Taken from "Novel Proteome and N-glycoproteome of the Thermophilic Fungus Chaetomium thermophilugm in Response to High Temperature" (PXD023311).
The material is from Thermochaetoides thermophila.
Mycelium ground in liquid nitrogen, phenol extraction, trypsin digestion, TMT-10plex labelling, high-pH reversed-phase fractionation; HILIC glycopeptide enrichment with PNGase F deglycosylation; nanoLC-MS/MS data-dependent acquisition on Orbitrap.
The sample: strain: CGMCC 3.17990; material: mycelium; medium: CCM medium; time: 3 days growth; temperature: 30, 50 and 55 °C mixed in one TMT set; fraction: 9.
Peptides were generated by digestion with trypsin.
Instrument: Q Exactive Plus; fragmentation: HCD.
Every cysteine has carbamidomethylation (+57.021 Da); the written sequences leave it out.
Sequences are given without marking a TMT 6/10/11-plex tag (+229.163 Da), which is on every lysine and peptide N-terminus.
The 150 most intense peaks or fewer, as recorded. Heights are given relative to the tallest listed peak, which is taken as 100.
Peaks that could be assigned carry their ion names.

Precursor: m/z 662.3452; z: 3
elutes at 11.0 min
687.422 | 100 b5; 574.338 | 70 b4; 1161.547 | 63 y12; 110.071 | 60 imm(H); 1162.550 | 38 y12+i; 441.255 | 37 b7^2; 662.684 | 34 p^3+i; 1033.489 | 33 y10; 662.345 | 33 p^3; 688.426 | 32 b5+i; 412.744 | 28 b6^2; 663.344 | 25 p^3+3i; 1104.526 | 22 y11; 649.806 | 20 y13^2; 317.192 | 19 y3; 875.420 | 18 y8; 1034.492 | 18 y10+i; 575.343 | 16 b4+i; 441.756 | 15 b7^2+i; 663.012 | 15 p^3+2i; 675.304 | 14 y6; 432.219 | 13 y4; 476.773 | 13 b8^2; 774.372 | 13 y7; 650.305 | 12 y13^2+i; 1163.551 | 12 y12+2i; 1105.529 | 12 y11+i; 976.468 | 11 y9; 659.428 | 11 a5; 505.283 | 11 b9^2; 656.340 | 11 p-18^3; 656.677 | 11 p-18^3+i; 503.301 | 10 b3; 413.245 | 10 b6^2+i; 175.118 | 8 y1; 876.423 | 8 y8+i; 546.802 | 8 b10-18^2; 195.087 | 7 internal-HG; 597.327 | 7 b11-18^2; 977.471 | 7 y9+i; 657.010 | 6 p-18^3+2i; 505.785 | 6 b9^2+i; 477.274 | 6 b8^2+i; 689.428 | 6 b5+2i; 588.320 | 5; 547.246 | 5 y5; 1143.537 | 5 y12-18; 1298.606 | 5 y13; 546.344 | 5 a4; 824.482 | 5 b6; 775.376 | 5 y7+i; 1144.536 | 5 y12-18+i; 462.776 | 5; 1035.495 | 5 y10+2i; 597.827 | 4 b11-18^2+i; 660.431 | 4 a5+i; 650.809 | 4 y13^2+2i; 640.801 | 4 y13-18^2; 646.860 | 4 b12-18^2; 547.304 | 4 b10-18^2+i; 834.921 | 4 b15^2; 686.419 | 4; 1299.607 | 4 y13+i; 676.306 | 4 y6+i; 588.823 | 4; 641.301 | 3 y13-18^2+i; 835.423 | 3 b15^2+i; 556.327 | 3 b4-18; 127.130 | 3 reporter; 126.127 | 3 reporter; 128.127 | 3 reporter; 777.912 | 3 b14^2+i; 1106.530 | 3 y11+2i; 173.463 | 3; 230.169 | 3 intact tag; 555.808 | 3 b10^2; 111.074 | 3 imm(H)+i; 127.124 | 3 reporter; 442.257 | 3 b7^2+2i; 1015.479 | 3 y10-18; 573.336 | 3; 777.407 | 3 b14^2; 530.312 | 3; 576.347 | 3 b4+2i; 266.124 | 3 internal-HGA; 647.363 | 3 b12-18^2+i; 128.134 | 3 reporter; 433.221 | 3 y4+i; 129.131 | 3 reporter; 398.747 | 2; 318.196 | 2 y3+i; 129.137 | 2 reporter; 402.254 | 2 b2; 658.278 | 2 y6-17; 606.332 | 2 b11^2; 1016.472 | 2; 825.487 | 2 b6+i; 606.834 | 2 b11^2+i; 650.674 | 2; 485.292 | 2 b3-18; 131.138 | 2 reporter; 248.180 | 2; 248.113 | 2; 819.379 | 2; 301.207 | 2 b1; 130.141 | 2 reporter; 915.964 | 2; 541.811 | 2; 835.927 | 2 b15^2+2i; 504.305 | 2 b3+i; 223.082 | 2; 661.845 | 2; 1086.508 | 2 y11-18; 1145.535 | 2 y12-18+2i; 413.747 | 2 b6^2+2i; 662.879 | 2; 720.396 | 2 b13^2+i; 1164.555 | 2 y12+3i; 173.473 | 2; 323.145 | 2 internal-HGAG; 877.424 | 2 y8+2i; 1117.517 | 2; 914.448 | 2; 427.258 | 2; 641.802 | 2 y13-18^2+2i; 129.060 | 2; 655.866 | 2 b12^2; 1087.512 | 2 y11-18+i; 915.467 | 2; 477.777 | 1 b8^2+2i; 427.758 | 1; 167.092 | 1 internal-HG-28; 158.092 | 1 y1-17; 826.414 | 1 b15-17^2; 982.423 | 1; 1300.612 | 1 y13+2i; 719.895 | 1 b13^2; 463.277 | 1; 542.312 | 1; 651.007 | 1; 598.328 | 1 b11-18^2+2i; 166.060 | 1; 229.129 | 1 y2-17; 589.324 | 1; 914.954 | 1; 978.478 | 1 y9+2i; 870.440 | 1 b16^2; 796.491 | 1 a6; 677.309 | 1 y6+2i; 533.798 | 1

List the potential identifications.
ATTAIHGAGTTVQDDAAR (0.99)

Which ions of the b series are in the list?
b1, b2, b3, b4, b5, b6, b7, b8, b9, b10, b11, b12, b13, b14, b15 and b16.

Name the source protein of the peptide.
Uncharacterized protein (CTHT_0007680, G0RYS0, Chaetomium thermophilum), residues 893 to 910.

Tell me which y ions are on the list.
y1, y3, y4, y5, y6, y7, y8, y9, y10, y11, y12 and y13.

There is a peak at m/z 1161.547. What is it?
m/z: 1161.547 | Ion: y12 | Description: the last 12 residues (GAGTTVQDDAAR), charge 1+